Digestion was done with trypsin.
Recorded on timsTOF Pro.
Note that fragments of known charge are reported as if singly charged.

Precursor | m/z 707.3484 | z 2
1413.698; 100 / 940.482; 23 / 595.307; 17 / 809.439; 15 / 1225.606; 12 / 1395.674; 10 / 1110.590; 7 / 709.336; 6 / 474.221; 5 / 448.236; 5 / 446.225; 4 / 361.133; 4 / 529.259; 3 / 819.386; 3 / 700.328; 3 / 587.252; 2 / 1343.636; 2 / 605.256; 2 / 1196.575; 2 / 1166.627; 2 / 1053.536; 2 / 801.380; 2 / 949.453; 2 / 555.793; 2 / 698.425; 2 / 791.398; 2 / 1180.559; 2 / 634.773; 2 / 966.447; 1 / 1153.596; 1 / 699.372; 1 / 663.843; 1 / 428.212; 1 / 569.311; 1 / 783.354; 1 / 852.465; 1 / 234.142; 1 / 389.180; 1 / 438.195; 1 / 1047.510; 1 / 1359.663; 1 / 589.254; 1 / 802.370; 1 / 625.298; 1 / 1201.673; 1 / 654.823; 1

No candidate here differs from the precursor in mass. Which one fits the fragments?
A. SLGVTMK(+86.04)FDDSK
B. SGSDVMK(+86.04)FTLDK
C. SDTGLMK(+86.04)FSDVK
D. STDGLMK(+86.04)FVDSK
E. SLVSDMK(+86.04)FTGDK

Candidate D.

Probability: 0.90
Assignments: 234.142 = y2+, 361.133 = b4+, 446.225 = a5+, 448.236 = y4+, 474.221 = b5+, 555.793 = y9++, 587.252 = b6-H2O+, 595.307 = y5+, 605.256 = b6+, 625.298 = b11-H2O++, 654.823 = y11-H2O++, 663.843 = y11++, 791.398 = a7+, 801.380 = b7-H2O+, 802.370 = b7-NH3+, 809.439 = y6+, 819.386 = b7+, 940.482 = y7+, 966.447 = b8+, 1047.510 = b9-H2O+, 1110.590 = y9+, 1180.559 = b10+, 1225.606 = y10+